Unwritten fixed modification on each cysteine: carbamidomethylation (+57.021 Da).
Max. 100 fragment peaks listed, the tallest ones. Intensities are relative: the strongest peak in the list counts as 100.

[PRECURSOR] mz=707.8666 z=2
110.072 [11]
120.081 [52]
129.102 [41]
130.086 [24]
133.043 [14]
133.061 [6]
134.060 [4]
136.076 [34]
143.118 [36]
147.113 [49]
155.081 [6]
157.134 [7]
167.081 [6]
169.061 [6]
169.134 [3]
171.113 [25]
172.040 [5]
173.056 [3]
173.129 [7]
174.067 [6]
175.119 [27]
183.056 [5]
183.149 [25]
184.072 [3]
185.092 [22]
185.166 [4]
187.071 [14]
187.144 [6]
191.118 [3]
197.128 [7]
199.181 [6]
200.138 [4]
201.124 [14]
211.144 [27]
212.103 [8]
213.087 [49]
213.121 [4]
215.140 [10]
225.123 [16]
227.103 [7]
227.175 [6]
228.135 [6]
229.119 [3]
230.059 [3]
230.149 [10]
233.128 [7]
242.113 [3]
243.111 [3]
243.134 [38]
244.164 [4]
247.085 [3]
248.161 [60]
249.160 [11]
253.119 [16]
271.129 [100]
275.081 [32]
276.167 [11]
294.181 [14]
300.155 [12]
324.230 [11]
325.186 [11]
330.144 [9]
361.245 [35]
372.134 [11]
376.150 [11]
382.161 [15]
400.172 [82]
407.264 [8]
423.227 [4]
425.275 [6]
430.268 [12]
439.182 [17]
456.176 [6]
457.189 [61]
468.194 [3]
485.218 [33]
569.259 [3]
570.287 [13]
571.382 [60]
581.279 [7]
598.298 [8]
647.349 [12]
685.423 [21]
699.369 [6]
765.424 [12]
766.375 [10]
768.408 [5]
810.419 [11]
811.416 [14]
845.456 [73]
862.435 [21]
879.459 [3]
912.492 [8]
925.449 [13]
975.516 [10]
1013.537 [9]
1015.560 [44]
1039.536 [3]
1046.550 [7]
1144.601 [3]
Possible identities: {"[Formyl]-ELEGICNPIITK": "85%"}
Modifications: formylation on the N-terminus
Chemical formula: C61H103N15O21S
Calculated mass: 1413.7174 Da
Error: +0.9 ppm
Matched intensity: 64%
Bonds covered: 9 of 11
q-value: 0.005
Ions assigned:
- 147.113: y(1)
- 248.161: y(2)
- 361.245: y(3)
- 571.382: y(5)
- 685.423: y(6)
- 845.456: y(7)
- 423.227: y(7)^2
- 1015.560: y(9)
- 1144.601: y(10)
- 271.129: b(2)
- 400.172: b(3)
- 457.189: b(4)
- 129.102: y(1)-18
- 130.086: y(1)-17
- 230.149: y(2)-18
- 253.119: b(2)-18
- 382.161: b(3)-18
- 439.182: b(4)-18
- 243.134: a(2)
- 143.118: internal GI-28
- 169.061: internal EG-18
- 171.113: internal GI
- 183.149: internal PI-28
- 187.071: internal EG
- 187.144: internal IT-28
- 197.128: internal IT-18
- 199.181: internal II-28
- 211.144: internal PI
- 212.103: internal NP
- 215.140: internal IT
- 227.175: internal II
- 247.085: internal CN-28
- 275.081: internal CN
- 300.155: internal LEG
- 324.230: internal PII
- 325.186: internal NPI
- 372.134: internal CNP
- 425.275: internal PIIT
- 485.218: internal ICNP
- 133.043: imm C(cam)

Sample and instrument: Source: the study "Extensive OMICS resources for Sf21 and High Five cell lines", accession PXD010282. Species in the dataset: Spodoptera frugiperda and Trichoplusia ni. Sample conditions: strain: Sf21; material: cells; extract: tryptic peptides, high pH reversed-phase prefractionated; method: MaxQuant Andromeda peak list, HCD FTMS. Protease: trypsin. Charge deconvolution was applied to those fragments whose charge was readable.